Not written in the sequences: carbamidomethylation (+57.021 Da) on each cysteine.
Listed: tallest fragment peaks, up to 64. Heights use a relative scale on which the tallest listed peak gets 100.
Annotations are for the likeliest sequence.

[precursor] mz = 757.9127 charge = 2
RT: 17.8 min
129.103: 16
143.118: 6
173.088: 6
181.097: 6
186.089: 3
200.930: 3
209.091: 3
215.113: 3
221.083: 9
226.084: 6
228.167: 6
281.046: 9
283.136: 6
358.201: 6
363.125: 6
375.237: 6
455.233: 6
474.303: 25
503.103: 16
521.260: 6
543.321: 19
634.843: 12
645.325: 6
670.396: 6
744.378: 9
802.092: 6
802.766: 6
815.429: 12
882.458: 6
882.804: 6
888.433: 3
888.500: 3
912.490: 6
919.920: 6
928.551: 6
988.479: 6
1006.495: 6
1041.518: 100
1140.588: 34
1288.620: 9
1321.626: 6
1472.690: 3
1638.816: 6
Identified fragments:
  815.429 y7
  1041.518 y9
  521.260 y9++
  1140.588 y10
  634.843 y11++
  375.237 b3
  474.303 b4
Peptide call: FVKVPEPLTAEER
Assignment confidence: probable, 90%
Molecular formula: C69H111N17O21
Intensity explained: 45%
Backbone bonds with an ion: 4 of 12
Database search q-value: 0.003
Neutral mass: 1513.811 Da
Residues whose order the peaks leave open: F1-V2, P5-E6, P7-R13

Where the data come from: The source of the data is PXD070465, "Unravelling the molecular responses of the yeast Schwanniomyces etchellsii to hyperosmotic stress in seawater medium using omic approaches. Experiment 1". Recorded for this sample: organism: Schwanniomyces etchellsii; strain: CECT 11406; material: yeast cells. Digestion protease: trypsin. The instrument used was TripleTOF 6600+.